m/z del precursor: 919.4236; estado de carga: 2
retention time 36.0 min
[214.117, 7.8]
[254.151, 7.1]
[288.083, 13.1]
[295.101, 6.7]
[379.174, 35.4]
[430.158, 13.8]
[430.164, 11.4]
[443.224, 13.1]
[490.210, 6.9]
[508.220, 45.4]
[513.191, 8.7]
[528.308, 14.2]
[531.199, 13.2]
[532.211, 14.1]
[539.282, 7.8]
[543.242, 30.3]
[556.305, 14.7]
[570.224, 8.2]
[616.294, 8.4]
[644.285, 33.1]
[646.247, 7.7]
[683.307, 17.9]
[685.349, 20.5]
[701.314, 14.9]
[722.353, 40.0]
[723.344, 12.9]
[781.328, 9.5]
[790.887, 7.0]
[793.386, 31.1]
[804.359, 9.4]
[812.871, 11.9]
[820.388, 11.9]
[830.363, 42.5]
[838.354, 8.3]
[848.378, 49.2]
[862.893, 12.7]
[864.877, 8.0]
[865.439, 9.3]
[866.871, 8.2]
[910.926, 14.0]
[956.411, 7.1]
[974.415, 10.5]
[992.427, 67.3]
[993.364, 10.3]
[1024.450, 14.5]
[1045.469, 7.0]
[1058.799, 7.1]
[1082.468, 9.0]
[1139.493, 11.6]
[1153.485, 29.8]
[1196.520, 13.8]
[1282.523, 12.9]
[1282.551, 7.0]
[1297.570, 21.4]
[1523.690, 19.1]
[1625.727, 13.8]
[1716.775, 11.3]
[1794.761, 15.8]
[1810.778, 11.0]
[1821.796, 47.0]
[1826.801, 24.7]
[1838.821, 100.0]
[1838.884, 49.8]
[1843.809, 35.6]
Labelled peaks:
ion	m/z
y_3 +GM(ox)R	379.174
y_4 +E	508.220
y_6 +TL	722.353
y_7 +A	793.386
y_9 +C(cam)A	1024.450
y_10 +E	1153.485
y_11 +E	1282.551
y_13 +QL	1523.690
y_14(2+) +T	812.871
b_2 +NV	214.117
b_4 +TQ	443.224
b_5 +L	556.305
b_6 +E	685.349
b_8 +EC(cam)	974.415
b_9 +A	1045.469
y_4-H2O	490.210
y_14-NH3(2+)	804.359
b_5-NH3	539.282
b_8-H2O	956.411
parent-NH3(2+)	910.926
Interpretation: NVTQLEEC(cam)AATLEGM(ox)R, probability 0.99
Modified residues: carbamidomethylation on C8 and oxidation on M15 | Elemental formula: C73H124N22O29S2 | Monoisotopic mass: 1836.8346 Da | From protein: Lipoprotein (CCNA_01534, A0A0H3C865) | Stretches of unproven order: N1-V2, T11-L12, G14-R16

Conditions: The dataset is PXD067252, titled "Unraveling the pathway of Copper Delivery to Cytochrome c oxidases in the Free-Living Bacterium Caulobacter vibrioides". Derived from Caulobacter vibrioides NA1000. Experimental condition: strain: NA1000; material: whole cells. Cleaved with trypsin. The experiment used timsTOF Pro as its mass spectrometer.